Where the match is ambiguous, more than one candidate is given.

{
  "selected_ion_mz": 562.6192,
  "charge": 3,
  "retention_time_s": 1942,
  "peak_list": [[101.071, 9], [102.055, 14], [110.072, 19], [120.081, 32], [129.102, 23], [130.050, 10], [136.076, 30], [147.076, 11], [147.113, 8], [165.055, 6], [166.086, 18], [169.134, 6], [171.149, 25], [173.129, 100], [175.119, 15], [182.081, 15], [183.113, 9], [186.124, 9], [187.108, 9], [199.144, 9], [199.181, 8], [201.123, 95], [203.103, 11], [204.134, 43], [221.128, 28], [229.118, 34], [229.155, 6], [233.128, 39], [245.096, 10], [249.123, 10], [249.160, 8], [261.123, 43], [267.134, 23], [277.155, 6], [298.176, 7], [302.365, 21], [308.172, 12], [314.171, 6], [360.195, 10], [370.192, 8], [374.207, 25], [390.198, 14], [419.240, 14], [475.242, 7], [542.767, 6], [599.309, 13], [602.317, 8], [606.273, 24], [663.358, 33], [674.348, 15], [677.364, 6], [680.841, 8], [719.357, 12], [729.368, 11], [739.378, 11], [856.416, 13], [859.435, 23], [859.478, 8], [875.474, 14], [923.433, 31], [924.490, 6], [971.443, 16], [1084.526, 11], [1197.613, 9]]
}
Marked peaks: 147.11 y1, 204.13 y2, 390.20 y4, 606.27 y6, 719.36 y7, 856.42 y8, 971.44 y9, 1084.53 y10, 542.77 y10^2, 1197.61 y11, 599.31 y11^2, 680.84 y12^2, 729.37 y13^2, 229.12 b2, 602.32 b5, 129.10 y1-H2O, 186.12 y2-H2O, 187.11 y2-NH3, 475.24 b8-H2O^2, 201.12 a2, 298.18 a3, 374.21 PYL internal, 739.38 PYLIDH internal, 102.06 immonium E, 110.07 immonium H, 136.08 immonium Y
Peptide call: VEPYLIDHITDADGK
Estimated confidence: secure
Modified residues: none
Formula: C75H116N18O26
Mass error: +2.9 ppm
Share of listed intensity explained: 42%
Residues whose order the peaks leave open: V1-E2, T10-D11, A12-D13

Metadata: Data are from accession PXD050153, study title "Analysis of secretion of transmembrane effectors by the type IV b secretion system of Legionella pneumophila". Material from Legionella pneumophila was analysed. Cleaved with trypsin. Spectra were acquired by HCD fragmentation; the instrument was Q Exactive.